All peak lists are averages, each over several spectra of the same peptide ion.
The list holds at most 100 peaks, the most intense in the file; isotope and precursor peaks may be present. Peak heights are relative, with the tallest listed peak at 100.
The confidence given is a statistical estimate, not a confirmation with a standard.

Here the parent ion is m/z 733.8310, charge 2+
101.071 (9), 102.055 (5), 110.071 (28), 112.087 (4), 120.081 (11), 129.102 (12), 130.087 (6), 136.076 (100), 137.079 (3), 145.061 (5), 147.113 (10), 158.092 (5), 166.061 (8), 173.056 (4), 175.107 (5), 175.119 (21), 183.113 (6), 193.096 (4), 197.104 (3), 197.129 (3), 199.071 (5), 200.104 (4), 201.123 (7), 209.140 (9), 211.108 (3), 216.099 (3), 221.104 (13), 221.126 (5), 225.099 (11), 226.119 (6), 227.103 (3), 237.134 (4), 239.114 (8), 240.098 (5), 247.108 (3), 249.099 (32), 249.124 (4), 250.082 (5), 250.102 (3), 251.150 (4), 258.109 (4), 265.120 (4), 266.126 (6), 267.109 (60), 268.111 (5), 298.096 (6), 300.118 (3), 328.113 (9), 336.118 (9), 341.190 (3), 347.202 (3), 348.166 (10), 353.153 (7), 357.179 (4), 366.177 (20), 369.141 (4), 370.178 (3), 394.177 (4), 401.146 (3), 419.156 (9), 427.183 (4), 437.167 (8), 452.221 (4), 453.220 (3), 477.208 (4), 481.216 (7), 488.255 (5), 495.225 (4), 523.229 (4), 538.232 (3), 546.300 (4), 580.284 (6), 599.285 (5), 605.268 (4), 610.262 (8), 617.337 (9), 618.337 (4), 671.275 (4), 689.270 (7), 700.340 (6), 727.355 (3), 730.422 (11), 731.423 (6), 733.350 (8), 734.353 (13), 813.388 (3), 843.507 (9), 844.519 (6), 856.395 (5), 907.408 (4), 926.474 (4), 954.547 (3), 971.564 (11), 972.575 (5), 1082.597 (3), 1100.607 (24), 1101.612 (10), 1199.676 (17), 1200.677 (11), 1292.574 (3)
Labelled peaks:
m/z 175.107: y2 +VG
m/z 173.056: b2 +DG
m/z 336.118: b3 +Y
m/z 437.167: b4 +T
m/z 907.408: b8
m/z 1292.574: b11 +QQE
m/z 419.156: b4-H2O
m/z 145.061: a2
m/z 353.153: SHQ internal
m/z 357.179: QEV internal
m/z 452.221: VSHQ internal
m/z 481.216: SHQQ internal
m/z 523.229: HQQE internal
m/z 101.071: immonium Q
m/z 102.055: immonium E
m/z 110.071: immonium H
m/z 120.081: immonium F
m/z 136.076: immonium Y
m/z 137.079: immonium Y 13C
Leading candidate: DGYTFVSHQQEVG
Reliability: fairly high, 90%
Elemental formula: C64H91N17O23
Calculated mass: 1465.6474 Da
Share of listed intensity explained: 28%
Bonds covered: 5 of 12
Protein: Isocitrate lyase (aceA, P0A9G6)
Position in protein: 392-404
Species: Escherichia coli
Order taken from the database: D1-G2, F5-H8, Q9-E11, V12-G13

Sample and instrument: Sampled organism(s): Escherichia coli. Fragmentation method: HCD.